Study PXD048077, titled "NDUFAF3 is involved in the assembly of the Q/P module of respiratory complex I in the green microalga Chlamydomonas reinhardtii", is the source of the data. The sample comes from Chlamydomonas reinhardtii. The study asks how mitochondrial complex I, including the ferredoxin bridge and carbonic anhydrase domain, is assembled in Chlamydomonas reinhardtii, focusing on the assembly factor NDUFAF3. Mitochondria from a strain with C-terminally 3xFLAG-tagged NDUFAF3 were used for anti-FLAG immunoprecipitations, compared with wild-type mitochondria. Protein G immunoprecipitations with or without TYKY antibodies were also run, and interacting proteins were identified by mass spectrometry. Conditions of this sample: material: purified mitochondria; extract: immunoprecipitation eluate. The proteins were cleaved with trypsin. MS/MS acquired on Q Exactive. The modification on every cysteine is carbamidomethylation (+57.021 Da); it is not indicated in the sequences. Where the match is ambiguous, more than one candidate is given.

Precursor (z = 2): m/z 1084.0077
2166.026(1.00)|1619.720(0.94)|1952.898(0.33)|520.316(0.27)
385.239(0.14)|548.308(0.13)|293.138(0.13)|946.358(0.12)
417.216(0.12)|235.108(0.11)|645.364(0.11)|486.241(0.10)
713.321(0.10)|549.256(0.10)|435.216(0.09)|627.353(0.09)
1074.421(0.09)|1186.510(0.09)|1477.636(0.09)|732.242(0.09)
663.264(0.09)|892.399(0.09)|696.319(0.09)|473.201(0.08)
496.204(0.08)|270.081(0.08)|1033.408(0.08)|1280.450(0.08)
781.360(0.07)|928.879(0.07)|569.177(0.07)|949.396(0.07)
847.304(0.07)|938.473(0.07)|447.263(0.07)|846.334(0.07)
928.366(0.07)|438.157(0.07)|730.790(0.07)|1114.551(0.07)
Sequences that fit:
* TILGYPGPEDADASTASSTASR, probability 60%
Identified fragments:
2166.026(1.00) [?]|1619.720(0.94) [y17]|1952.898(0.33) [y20]|520.316(0.27) [a5]
385.239(0.14) [b4]|548.308(0.13) [b5]|293.138(0.13) [?]|946.358(0.12) [?]
417.216(0.12) [y4-NH3]|235.108(0.11) [?]|645.364(0.11) [b6]|486.241(0.10) [?]
713.321(0.10) [?]|549.256(0.10) [?]|435.216(0.09) [?]|627.353(0.09) [b6-H2O]
1074.421(0.09) [?]|1186.510(0.09) [?]|1477.636(0.09) [?]|732.242(0.09) [?]
663.264(0.09) [?]|892.399(0.09) [?]|696.319(0.09) [?]|473.201(0.08) [?]
496.204(0.08) [PGPED internal]|270.081(0.08) [?]|1033.408(0.08) [?]|1280.450(0.08) [?]
781.360(0.07) [?]|928.879(0.07) [?]|569.177(0.07) [?]|949.396(0.07) [?]
847.304(0.07) [?]|938.473(0.07) [?]|447.263(0.07) [ILGY internal]|846.334(0.07) [?]
928.366(0.07) [?]|438.157(0.07) [?]|730.790(0.07) [?]|1114.551(0.07) [b11]